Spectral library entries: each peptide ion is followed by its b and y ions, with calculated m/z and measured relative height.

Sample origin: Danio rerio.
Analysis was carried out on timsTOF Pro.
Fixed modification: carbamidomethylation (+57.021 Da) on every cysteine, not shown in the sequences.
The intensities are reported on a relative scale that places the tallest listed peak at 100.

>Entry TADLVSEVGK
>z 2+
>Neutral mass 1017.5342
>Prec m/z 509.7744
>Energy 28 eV
#mass | rel_int | Annotation
204.134 | 33 | y2
288.119 | 38 | b3
303.203 | 37 | y3
401.203 | 19 | b4
432.245 | 53 | y4
500.271 | 100 | b5
519.277 | 97 | y5
618.346 | 78 | y6
716.346 | 38 | b7
731.430 | 53 | y7
846.457 | 87 | y8
917.494 | 50 | y9

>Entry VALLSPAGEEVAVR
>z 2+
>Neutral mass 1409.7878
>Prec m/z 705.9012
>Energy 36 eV
#mass | rel_int | Annotation
274.187 | 20 | y2
284.197 | 100 | b3
345.224 | 30 | y3
397.281 | 41 | b4
444.293 | 19 | y4
484.313 | 24 | b5
573.336 | 41 | y5
581.366 | 12 | b6
652.403 | 11 | b7
702.378 | 20 | y6
709.424 | 19 | b8
759.400 | 52 | y7
830.437 | 31 | y8
927.489 | 60 | y9
1014.521 | 10 | y10
1127.605 | 5 | y11

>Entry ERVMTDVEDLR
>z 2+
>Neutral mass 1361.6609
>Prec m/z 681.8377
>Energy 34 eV
#mass | rel_int | Annotation
286.151 | 23 | b2
288.203 | 100 | y2
385.219 | 9 | b3
403.230 | 22 | y3
516.260 | 10 | b4
532.273 | 7 | y4
617.308 | 28 | b5
631.341 | 58 | y5
732.334 | 35 | b6
746.368 | 11 | y6
831.403 | 12 | b7
847.416 | 27 | y7
960.445 | 19 | b8
978.456 | 13 | y8
1075.472 | 52 | b9
1077.525 | 11 | y9

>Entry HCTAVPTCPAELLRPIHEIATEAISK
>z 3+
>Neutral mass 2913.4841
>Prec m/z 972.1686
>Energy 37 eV
#mass | rel_int | Annotation
298.097 | 99 | b2
399.145 | 53 | b3
418.266 | 57 | y4
470.182 | 57 | b4
569.250 | 100 | b5
648.356 | 55 | y6
666.303 | 46 | b6
732.912 | 61 | y13^2+
767.350 | 37 | b7
832.477 | 15 | y8
927.381 | 46 | b8
961.520 | 13 | y9
977.493 | 23 | b17^2+
994.562 | 42 | y18^2+
1074.578 | 24 | y19^2+
1098.556 | 36 | b19^2+
1098.579 | 20 | y10
1173.628 | 59 | y21^2+
1223.162 | 39 | y22^2+
1258.681 | 12 | y23^2+
1284.639 | 31 | b23^2+
1308.716 | 11 | y12
1309.205 | 25 | y24^2+
1341.181 | 14 | b24^2+
1384.697 | 57 | b25^2+
1389.220 | 34 | y25^2+

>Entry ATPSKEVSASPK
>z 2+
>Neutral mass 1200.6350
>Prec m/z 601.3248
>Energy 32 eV
#mass | rel_int | Annotation
244.166 | 100 | y2
331.198 | 21 | y3
357.177 | 14 | b4
402.235 | 15 | y4
489.267 | 31 | y5
588.335 | 94 | y6
614.314 | 29 | b6
713.383 | 24 | b7
717.378 | 67 | y7
845.473 | 32 | y8
932.505 | 25 | y9
958.484 | 22 | b10
1029.557 | 30 | y10

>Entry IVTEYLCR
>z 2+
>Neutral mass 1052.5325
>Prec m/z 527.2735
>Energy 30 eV
#mass | rel_int | Annotation
314.207 | 58 | b3
335.150 | 35 | y2
443.250 | 37 | b4
448.234 | 36 | y3
611.297 | 60 | y4
719.397 | 7 | b6
740.340 | 51 | y5
841.387 | 100 | y6
940.456 | 34 | y7

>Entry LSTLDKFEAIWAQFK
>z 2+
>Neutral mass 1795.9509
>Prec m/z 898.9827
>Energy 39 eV
#mass | rel_int | Annotation
294.181 | 62 | y2
302.171 | 24 | b3
422.240 | 46 | y3
493.277 | 100 | y4
530.282 | 45 | b5
658.377 | 47 | b6
679.356 | 69 | y5
792.440 | 9 | y6
805.445 | 8 | b7
863.477 | 8 | y7
934.488 | 19 | b8
992.520 | 34 | y8
1005.525 | 19 | b9
1118.609 | 26 | b10
1139.588 | 33 | y9
1267.683 | 22 | y10
1375.726 | 19 | b12
1503.784 | 17 | b13

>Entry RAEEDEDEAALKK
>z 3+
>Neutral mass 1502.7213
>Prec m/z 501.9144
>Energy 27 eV
#mass | rel_int | Annotation
243.619 | 27 | b4^2+
275.208 | 27 | y2
330.208 | 17 | y6^2+
357.188 | 21 | b3
387.721 | 20 | y7^2+
388.292 | 16 | y3
423.167 | 9 | b7^2+
452.243 | 23 | y8^2+
459.329 | 45 | y4
486.231 | 66 | b4
487.689 | 4 | b8^2+
530.366 | 34 | y5
601.258 | 100 | b5
659.409 | 17 | y6
730.300 | 19 | b6
774.436 | 30 | y7
845.327 | 11 | b7
903.478 | 15 | y8
974.370 | 5 | b8
1045.407 | 18 | b9
1116.444 | 16 | b10
1147.548 | 4 | y10
1229.528 | 10 | b11